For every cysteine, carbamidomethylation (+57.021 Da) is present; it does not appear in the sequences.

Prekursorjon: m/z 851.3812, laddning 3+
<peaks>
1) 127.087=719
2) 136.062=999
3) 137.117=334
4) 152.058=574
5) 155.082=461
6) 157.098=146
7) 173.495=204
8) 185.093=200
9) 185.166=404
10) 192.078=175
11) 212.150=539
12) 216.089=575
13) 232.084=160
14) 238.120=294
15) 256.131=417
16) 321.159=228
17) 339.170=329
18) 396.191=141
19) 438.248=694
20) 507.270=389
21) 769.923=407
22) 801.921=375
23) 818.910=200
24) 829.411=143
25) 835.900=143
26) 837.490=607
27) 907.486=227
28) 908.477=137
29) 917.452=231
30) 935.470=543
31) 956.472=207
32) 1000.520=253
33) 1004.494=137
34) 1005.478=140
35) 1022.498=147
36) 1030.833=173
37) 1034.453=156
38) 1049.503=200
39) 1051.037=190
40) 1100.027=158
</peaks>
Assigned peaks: no ion series assigned
Suggested sequence: not identified

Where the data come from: Material from Homo sapiens was analysed. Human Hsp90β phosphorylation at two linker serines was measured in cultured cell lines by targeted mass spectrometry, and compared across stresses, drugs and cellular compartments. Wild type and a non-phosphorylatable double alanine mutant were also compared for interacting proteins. Spectra were acquired on Orbitrap Fusion.